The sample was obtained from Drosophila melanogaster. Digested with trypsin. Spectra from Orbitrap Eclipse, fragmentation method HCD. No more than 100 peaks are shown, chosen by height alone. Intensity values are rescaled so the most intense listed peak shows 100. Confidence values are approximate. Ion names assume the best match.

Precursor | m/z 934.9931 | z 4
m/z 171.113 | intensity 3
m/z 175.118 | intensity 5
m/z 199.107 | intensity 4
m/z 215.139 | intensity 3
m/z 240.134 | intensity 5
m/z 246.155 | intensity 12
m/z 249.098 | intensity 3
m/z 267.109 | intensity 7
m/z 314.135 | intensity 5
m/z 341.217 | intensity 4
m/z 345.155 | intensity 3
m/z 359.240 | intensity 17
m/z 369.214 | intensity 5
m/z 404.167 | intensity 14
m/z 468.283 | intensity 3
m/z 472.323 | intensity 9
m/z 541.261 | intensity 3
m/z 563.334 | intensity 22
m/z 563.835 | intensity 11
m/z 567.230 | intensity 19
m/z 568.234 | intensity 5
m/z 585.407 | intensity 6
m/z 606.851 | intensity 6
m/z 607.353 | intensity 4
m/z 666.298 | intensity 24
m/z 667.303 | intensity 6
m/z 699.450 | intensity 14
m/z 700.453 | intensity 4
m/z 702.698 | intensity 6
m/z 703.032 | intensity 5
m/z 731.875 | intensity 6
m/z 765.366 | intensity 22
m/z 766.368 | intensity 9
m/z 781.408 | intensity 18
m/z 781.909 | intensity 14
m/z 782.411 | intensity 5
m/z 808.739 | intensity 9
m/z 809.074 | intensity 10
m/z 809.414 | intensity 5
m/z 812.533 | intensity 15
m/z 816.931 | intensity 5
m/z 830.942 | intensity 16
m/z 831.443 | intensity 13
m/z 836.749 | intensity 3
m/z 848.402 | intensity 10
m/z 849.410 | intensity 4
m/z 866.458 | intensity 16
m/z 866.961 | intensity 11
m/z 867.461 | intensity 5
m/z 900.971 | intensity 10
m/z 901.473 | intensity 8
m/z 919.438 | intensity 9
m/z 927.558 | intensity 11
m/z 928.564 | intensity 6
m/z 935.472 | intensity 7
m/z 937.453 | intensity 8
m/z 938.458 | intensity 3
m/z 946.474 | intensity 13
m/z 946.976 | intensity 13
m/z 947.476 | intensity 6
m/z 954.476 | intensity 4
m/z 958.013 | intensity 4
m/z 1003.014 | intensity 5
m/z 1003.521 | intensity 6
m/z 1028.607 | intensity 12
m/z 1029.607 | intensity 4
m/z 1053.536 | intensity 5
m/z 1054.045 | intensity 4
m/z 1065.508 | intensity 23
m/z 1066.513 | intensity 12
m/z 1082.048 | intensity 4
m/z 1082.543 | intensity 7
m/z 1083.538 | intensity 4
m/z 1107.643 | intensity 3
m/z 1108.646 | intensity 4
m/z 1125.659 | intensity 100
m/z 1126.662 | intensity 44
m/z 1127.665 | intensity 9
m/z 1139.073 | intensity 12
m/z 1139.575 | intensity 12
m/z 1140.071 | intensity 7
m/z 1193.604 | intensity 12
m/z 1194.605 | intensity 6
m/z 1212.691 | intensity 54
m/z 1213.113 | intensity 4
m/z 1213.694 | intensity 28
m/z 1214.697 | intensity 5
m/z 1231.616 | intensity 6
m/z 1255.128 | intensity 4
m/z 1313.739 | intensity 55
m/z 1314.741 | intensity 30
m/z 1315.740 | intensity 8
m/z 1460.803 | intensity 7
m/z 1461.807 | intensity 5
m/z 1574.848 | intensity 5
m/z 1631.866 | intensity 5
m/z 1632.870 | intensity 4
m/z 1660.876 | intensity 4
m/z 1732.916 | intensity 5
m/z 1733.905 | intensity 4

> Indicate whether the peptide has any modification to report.
Modified: yes (acetylation on the N-terminus and carbamidomethylation on C17).

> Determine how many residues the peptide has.
34 amino acid residues.

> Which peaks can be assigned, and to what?
internal-AV 171.113
y1 175.118
internal-PT 199.107
internal-LT 215.139
y2 246.155
b2-H2O 249.098
b2 267.109
internal-PTD 314.135
internal-LNL 341.217
internal-AC[Carbamidomethyl]L 345.155
y3 359.240
internal-PTAV 369.214
b3 404.167
internal-PTAVV 468.283
y4 472.323
internal-PTDLN 541.261
y10(2+) 563.334
y10(2+) M+1 563.835
b4 567.230
b4 M+1 568.234
y5 585.407
y11(2+) 606.851
y11(2+) M+1 607.353
b5 666.298
b5 M+1 667.303
y6 699.450
y6 M+1 700.453
b19(3+) 702.698
b19(3+) M+1 703.032
b13(2+) 731.875
b6 765.366
b6 M+1 766.368
b14(2+) 781.408
b14(2+) M+1 781.909
b14(2+) M+2 782.411
b22(3+) 808.739
b22(3+) M+1 809.074
b22(3+) M+2 809.414
y7 812.533
b15(2+) 830.942
b15(2+) M+1 831.443
b7-H2O 848.402
b7-H2O M+1 849.410
b16(2+) 866.458
b16(2+) M+1 866.961
b16(2+) M+2 867.461
b8-H2O 919.438
y8 927.558
y8 M+1 928.564
b8 937.453
b8 M+1 938.458
b17(2+) 946.474
b17(2+) M+1 946.976
b17(2+) M+2 947.476
b18(2+) 1003.014
b18(2+) M+1 1003.521
y9 1028.607
y9 M+1 1029.607
b19(2+) 1053.536
b19(2+) M+1 1054.045
b9 1065.508
b9 M+1 1066.513
b20(2+) 1082.048
b20(2+) M+1 1082.543
y10-H2O 1107.643
y10-H2O M+1 1108.646
y10 1125.659
y10 M+1 1126.662
y10 M+2 1127.665
b21(2+) 1139.073
b21(2+) M+1 1139.575
b21(2+) M+2 1140.071
b10 1193.604
b10 M+1 1194.605
y11 1212.691
y11 M+1 1213.694
y11 M+2 1214.697
y12 1313.739
y12 M+1 1314.741
y12 M+2 1315.740
y13 1460.803
y13 M+1 1461.807
y14 1574.848
y15 1631.866
y15 M+1 1632.870
b15 1660.876
y16 1732.916
y16 M+1 1733.905

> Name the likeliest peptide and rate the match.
{"[Acetyl]-SHHYVVTAQKPTAVVAC[Carbamidomethyl]LTGNFTSPTDLNLIIAR": "almost certain, 99%"}

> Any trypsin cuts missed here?
There are none.